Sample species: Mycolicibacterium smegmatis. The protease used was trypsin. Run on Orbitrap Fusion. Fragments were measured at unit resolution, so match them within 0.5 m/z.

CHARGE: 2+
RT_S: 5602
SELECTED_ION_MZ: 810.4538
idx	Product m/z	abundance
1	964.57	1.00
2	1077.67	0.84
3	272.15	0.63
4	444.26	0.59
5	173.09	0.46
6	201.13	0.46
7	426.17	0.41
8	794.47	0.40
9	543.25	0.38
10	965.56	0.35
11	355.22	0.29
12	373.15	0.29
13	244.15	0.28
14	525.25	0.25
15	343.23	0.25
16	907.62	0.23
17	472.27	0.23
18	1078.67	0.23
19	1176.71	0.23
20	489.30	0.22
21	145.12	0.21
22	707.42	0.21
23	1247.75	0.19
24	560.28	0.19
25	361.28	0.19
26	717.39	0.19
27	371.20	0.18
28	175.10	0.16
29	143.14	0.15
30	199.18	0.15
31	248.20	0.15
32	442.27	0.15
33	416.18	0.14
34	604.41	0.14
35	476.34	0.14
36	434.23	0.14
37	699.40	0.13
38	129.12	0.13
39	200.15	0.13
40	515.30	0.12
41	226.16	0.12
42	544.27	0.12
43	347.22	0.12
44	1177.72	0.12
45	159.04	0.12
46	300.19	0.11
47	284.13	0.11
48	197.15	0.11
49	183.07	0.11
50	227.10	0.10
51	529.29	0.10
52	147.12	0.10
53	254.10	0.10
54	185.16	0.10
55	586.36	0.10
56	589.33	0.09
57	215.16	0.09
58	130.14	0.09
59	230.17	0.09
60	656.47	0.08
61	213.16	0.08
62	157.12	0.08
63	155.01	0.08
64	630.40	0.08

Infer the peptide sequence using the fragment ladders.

A precursor at m/z 810.4538 with charge 2+ means a neutral mass of 1618.893 Da.

y series, C-terminal end first, starting from the mass of water plus a proton (19.018):
y1 147.12: +128.10 = K/Q
y2 248.20: +101.08 = T
y3 361.28: +113.08 = L/I
y4 489.30: +128.02 = K/Q
y5 560.28: +70.98 = A
y6 707.42: +147.14 = F
y7 794.47: +87.05 = S
y8 907.62: +113.15 = L/I
y9 964.57: +56.95 = G
y10 1077.67: +113.10 = L/I
y11 1176.71: +99.04 = V
y12 1247.75: +71.04 = A
Spacing between the final y ion and MH+: 372.15 = tentatively W + W

b series, N-terminal residue first, counted from a proton (1.007):
b2 173.09: +172.08 = a gap, perhaps A + T, or D + G
b3 244.15: +71.06 = A
b4 373.15: +129.00 = E
b5 444.26: +71.11 = A
b6 543.25: +98.99 = V
b7 656.47: +113.22 = L/I

What the steps support is {172.08}AEAVLGLSFA(K/Q)LT(K/Q); they leave the rest open. Mass does not tell L from I, so L stands for either.

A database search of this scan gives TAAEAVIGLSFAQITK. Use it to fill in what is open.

172.08 = TA (calculated 172.085)
The peptide's calculated mass is 1618.893 Da.

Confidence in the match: 99%
Assignments:
- 129.12: y1-H2O+
- 145.12: a2+
- 147.12: y1+
- 155.01: b2-H2O+
- 173.09: b2+
- 226.16: b3-H2O+
- 230.17: y2-H2O+
- 244.15: b3+
- 248.20: y2+
- 343.23: y3-H2O+
- 355.22: b4-H2O+
- 361.28: y3+
- 373.15: b4+
- 416.18: a5+
- 426.17: b5-H2O+
- 444.26: b5+
- 472.27: y4-NH3+
- 489.30: y4+
- 515.30: a6+
- 525.25: b6-H2O+
- 543.25: b6+
- 544.27: b6+ 13C
- 560.28: y5+
- 630.40: b13++
- 656.47: b7+
- 707.42: y6+
- 794.47: y7+
- 907.62: y8+
- 964.57: y9+
- 965.56: y9+ 13C
- 1077.67: y10+
- 1078.67: y10+ 13C
- 1176.71: y11+
- 1177.72: y11+ 13C
- 1247.75: y12+